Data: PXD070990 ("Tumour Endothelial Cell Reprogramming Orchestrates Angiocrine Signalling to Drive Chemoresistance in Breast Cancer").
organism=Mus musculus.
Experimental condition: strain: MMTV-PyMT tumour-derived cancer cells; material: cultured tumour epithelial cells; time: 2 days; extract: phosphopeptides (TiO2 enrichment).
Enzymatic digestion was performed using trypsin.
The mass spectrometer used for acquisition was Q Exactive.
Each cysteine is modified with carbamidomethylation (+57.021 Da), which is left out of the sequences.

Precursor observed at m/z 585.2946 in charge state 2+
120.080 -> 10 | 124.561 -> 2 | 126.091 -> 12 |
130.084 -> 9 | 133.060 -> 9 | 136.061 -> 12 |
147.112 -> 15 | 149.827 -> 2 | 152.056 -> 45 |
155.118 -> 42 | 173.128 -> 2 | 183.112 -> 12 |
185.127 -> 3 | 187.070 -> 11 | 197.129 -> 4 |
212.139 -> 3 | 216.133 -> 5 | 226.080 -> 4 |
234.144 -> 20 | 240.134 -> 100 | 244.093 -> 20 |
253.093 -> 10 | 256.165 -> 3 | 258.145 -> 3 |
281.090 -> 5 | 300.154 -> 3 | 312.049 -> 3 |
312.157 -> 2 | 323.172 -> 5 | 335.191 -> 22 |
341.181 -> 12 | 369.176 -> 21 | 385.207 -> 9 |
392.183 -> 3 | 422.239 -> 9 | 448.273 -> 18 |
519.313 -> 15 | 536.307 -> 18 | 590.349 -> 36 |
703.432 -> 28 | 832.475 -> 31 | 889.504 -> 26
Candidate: S[+79.9663]LGEIAALTSK (99%)
Modified residues: phosphorylation on S1
Calculated monoisotopic mass: 1168.5741 Da
Mass error: +0.5 ppm
Intensity explained: 67%
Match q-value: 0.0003
Organism: Mus musculus
Order taken from the database: S1-L2
Peak annotations:
m/z 147.112: y1
m/z 234.144: y2
m/z 335.191: y3
m/z 448.273: y4
m/z 519.313: y5
m/z 590.349: y6
m/z 703.432: y7
m/z 832.475: y8
m/z 889.504: y9
m/z 281.090: b2
m/z 130.084: y1-NH3
m/z 216.133: y2-H2O
m/z 183.112: b2-H3PO4
m/z 240.134: b3-H3PO4
m/z 369.176: b4-H3PO4
m/z 253.093: a2
m/z 536.307: prec-H3PO4++
m/z 185.127: int. IA
m/z 187.070: int. GE
m/z 256.165: int. IAA
m/z 300.154: int. LGE
m/z 385.207: int. EIAA